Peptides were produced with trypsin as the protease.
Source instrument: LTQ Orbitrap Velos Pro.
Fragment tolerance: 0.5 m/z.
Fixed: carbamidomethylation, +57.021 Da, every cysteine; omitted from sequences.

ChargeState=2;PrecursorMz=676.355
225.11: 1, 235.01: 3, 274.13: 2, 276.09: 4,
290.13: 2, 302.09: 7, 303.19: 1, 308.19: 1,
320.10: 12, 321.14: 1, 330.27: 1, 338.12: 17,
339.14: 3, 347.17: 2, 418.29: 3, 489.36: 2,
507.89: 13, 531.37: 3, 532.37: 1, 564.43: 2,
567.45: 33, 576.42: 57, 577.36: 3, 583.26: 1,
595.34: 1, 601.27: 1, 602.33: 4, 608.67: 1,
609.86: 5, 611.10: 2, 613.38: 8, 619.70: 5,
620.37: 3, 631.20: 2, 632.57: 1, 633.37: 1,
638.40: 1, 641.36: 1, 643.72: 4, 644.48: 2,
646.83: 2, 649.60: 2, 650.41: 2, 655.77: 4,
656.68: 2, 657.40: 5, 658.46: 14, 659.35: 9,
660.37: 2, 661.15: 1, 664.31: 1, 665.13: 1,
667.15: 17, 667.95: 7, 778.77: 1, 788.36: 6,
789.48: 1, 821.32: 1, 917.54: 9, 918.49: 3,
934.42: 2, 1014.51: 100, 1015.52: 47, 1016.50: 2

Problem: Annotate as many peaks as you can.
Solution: 320.10 b3-H2O; 338.12 b3; 418.29 y4; 507.89 y10^2+; 531.37 y5; 532.37 y5 iso1; 567.45 y11-H2O^2+; 576.42 y11^2+; 602.33 y6; 619.70 y12^2+; 667.15 p-H2O^2+; 788.36 y8; 789.48 y8 iso1; 917.54 y9; 918.49 y9 iso1; 1014.51 y10; 1015.52 y10 iso1

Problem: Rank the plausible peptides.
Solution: LSHPEDAALATAR
Conf.: 99%